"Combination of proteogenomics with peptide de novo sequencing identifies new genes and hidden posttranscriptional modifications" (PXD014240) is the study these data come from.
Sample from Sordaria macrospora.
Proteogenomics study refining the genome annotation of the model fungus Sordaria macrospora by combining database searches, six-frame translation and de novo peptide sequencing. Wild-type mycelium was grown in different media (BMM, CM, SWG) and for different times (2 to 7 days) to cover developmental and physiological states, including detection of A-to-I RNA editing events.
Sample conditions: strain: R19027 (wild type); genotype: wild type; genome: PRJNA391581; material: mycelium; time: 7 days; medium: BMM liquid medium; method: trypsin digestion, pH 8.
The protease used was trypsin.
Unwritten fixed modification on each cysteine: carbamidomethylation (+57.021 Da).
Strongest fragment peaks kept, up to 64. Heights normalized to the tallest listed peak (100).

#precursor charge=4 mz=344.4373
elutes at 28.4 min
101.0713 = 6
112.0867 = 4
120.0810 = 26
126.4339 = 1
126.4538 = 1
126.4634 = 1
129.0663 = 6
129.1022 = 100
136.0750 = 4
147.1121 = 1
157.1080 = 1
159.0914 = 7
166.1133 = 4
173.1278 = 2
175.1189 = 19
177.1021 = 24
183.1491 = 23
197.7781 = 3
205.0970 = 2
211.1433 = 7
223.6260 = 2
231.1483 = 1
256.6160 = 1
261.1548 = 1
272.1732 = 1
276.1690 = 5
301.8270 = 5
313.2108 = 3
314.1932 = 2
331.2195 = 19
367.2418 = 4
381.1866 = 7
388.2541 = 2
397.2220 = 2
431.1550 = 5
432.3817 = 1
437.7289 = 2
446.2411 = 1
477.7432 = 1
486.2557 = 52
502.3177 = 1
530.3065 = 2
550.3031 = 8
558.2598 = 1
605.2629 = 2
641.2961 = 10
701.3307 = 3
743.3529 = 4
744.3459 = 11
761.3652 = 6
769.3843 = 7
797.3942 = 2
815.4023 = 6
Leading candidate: AGFKPIWEDRR (0.99)
Modifications: none; Monoisotopic mass: 1373.7204 Da; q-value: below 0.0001; Protein: Uncharacterized protein (SMACR_02575, A0A8S8ZX49); Protein's organism: Sordaria macrospora; Observed mass: 1373.720 Da; Residues the ladder does not order: A1-G2, W7-E8
Fragment annotation: 101.0713 -> a2; 112.0867 -> immonium R-NH3; 120.0810 -> immonium F; 129.0663 -> b2; 157.1080 -> y1-H2O; 159.0914 -> immonium W; 166.1133 -> y2++; 175.1189 -> y1; 177.1021 -> internal GF-CO; 183.1491 -> internal PI-CO; 205.0970 -> internal GF; 211.1433 -> internal PI; 223.6260 -> y3++; 276.1690 -> internal FK; 313.2108 -> y2-H2O; 314.1932 -> y2-NH3; 331.2195 -> y2; 381.1866 -> y5++; 397.2220 -> internal PIW; 431.1550 -> internal WED; 437.7289 -> y6++; 446.2411 -> y3; 477.7432 -> y7-NH3++; 486.2557 -> y7++; 550.3031 -> y8++; 558.2598 -> y4-NH3; 641.2961 -> internal PIWED; 743.3529 -> y5-H2O; 744.3459 -> y5-NH3; 761.3652 -> y5; 797.3942 -> internal PIWEDR